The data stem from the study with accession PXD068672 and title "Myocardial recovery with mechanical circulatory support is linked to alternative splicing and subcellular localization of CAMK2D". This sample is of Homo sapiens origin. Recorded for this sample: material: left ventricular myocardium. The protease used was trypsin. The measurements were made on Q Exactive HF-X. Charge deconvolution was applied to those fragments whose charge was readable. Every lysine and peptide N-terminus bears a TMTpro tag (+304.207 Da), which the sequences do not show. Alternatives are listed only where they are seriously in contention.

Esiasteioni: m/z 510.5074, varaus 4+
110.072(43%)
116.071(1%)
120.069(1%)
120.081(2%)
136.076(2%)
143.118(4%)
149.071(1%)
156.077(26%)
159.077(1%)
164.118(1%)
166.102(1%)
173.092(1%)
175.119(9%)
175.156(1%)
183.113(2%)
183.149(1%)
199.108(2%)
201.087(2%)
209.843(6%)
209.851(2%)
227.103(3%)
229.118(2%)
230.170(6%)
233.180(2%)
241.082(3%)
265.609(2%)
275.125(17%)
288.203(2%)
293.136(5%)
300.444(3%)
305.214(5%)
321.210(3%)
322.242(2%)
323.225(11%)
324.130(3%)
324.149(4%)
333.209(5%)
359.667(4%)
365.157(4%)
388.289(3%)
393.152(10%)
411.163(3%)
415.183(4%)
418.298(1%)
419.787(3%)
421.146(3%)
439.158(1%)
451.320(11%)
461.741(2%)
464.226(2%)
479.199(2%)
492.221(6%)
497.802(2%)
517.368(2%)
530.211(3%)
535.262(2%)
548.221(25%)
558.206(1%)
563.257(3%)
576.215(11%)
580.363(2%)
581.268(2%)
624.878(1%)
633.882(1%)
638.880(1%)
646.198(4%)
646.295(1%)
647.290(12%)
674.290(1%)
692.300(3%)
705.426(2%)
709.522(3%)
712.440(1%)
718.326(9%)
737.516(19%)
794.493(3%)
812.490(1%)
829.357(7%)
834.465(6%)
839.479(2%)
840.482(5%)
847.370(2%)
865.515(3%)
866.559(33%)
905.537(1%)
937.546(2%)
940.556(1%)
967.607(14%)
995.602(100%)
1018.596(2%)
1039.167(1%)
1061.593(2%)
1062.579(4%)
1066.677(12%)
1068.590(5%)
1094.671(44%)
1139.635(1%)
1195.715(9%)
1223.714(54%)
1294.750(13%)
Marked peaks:
imm H 110.072
y1+ 156.077
int(EA-CO) 173.092
int(EA) 201.087
int(EV) 229.118
y2-H2O+ 275.125
y2+ 293.136
whole tag 305.214
int(GEH) 324.130
y6-H3PO4++ 324.149
y7-H3PO4++ 359.667
y4+ 479.199
y5-H3PO4+ 548.221
y5+ 646.198
y6-H3PO4+ 647.290
a1+ 709.522
y7-H3PO4+ 718.326
b1+ 737.516
y8-H3PO4+ 847.370
b2+ 866.559
a3+ 967.607
b3+ 995.602
a4+ 1066.677
b4+ 1094.671
a5+ 1195.715
b5+ 1223.714
b6+ 1294.750
Top candidate: KEEVEAVS[+79.9663]GEHH
Probability correct: 0.99
Other possibilities: none
Theoretical neutral mass: 2038.0018 Da
Cleavages seen: 10 of 11
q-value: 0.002
Organism: Homo sapiens
Observed mass: 2038.000 Da
Peptide ends: one end was not made by the enzyme